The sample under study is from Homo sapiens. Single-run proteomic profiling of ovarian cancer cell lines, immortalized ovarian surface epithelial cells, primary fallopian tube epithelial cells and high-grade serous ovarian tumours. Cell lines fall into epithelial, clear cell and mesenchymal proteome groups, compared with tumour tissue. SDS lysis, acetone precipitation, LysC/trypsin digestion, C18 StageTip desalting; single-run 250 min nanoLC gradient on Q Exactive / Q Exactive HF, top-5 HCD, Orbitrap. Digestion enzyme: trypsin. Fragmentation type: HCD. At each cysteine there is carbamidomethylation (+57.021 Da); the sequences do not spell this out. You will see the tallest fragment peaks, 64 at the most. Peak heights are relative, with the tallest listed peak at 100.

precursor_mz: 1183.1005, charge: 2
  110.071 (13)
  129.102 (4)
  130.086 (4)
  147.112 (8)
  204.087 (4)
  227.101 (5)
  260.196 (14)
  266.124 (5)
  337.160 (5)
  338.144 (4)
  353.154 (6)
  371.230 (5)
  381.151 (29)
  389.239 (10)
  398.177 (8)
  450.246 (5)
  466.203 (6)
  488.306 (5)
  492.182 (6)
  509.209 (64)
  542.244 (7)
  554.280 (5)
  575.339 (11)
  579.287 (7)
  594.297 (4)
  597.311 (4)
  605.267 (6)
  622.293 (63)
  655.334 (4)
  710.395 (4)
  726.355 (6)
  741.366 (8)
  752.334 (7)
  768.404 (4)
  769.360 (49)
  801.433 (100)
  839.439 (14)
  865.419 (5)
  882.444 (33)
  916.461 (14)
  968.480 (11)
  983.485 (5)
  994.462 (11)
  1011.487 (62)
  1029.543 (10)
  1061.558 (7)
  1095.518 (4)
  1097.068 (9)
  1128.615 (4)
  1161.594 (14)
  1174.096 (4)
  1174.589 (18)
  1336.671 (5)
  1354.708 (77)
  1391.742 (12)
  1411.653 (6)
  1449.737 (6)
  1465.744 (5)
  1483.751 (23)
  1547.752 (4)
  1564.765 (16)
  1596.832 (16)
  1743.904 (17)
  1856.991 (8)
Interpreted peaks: immonium H at 110.07 | y1-H2O at 129.10 | y1-NH3 at 130.09 | y1 at 147.11 | internal-EP at 227.10 | y2 at 260.20 | internal-HQ at 266.12 | internal-AHQ at 337.16 | a3 at 353.15 | y3-H2O at 371.23 | b3 at 381.15 | y3 at 389.24 | internal-AHQL at 450.25 | y4 at 488.31 | b4-NH3 at 492.18 | b4 at 509.21 | internal-PESVE at 542.24 | internal-PEVLD at 554.28 | y5 at 575.34 | a5 at 594.30 | b5-NH3 at 605.27 | b5 at 622.29 | a6 at 741.37 | b6-NH3 at 752.33 | b6 at 769.36 | y7 at 801.43 | b7-NH3 at 865.42 | b7 at 882.44 | y8 at 916.46 | b8-NH3 at 994.46 | b8 at 1011.49 | y9 at 1029.54 | y18^2+ at 1061.56 | y19^2+ at 1097.07 | y10 at 1128.62 | parent-H2O^2+ at 1174.10 | parent-NH3^2+ at 1174.59 | y12 at 1354.71 | b12 at 1449.74 | y13-H2O at 1465.74 | y13 at 1483.75 | b13 at 1564.77 | y14 at 1596.83 | y15 at 1743.90 | y16 at 1856.99
Ranked matches:
1. (+43.01)-EAHQLFLEPEVLDPESVELK, firm
Formula: C106H165N25O36
Calculated mass: 2364.1849 Da
Source protein: Flap endonuclease 1 (FEN1, P39748)
Measured neutral mass: 2364.186 Da